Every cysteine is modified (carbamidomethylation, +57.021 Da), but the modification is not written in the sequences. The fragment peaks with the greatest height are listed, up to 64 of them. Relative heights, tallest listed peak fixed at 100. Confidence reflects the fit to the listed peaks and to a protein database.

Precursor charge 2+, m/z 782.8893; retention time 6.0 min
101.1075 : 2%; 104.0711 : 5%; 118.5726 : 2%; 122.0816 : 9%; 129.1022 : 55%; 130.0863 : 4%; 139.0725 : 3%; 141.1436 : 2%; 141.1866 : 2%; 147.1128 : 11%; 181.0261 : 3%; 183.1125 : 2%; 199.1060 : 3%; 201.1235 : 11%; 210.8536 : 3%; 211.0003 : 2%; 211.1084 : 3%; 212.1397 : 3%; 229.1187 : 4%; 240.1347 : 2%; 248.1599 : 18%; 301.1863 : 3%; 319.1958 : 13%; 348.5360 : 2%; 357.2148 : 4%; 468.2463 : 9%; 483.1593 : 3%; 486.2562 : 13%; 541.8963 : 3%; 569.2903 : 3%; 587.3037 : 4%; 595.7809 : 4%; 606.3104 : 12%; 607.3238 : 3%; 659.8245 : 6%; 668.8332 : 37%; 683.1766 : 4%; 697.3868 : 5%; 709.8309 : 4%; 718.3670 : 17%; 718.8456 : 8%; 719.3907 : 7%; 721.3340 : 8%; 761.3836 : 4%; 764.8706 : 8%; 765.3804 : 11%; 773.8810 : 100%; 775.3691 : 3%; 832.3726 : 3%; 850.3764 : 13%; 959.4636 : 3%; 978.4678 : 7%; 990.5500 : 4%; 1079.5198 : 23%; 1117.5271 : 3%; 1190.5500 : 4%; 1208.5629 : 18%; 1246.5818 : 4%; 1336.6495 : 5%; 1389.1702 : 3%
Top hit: EVKETKEDGTEATK [99%]
PTMs: none | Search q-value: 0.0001 | Residues whose order the peaks leave open: G9-T10
Fragment ions: parent-H2O++ = 773.8810; y1-H2O = 129.1022; y12++ = 668.8332; y10 = 1079.5198; y11 = 1208.5629; y2 = 248.1599; y13++ = 718.3670; y8 = 850.3764; b4 = 486.2562; y3 = 319.1958; y6 = 606.3104; y1 = 147.1128; a2 = 201.1235; b4-H2O = 468.2463; y7 = 721.3340; y9 = 978.4678; y12-H2O++ = 659.8245; y12 = 1336.6495; b6-H2O = 697.3868; b3 = 357.2148; b11 = 1246.5818; b13++ = 709.8309; y1-NH3 = 130.0863; b2 = 229.1187; y11-H2O = 1190.5500; b5 = 587.3037; y11-H2O++ = 595.7809; b2-H2O = 211.1084; b8 = 959.4636; y3-H2O = 301.1863; b10 = 1117.5271; y8-H2O = 832.3726; b5-H2O = 569.2903; K immonium = 101.1075

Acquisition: In terms of species, the sample is from Marchantia polymorpha. Recorded for this sample: run type: fraction series; material: thallus with rhizoids; pooled conditions: Tak-1, Tak-2, Mpfer-1, Mpmri-1; extract: strong cation exchange fractionation; fraction: SCX fraction 6. Proteins were cut into peptides with trypsin. Setup: Q Exactive Plus, HCD.